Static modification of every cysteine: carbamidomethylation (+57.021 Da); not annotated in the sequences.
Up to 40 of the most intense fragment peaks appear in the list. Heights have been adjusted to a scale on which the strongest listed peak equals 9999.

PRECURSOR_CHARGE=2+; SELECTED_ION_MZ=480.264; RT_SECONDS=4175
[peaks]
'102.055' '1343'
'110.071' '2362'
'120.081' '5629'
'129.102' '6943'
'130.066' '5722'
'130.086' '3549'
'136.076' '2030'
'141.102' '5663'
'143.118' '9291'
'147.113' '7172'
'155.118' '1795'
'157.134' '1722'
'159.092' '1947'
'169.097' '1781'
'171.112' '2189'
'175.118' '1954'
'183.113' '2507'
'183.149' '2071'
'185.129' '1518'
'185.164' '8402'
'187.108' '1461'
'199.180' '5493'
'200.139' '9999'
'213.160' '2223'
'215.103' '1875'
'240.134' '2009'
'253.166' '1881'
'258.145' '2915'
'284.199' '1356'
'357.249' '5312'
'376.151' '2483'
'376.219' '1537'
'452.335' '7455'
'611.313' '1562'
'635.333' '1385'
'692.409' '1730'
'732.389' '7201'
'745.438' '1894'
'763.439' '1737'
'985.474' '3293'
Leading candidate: NLPYDPIK (confidence 0.50) or NLPYDPLK (confidence 0.50)
Neutral mass: 958.513 Da
Labelled peaks (top candidate): 147.113 y1; 357.249 y3; 635.333 y5; 732.389 y6; 129.102 y1-H2O; 130.086 y1-NH3; 200.139 a2; 376.151 internal PYD; 136.076 imm. Y

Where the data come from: Organism of origin: Cupriavidus metallidurans CH34. The peptides result from digestion with trypsin. Fragmentation: HCD; instrument: Orbitrap Exploris 480.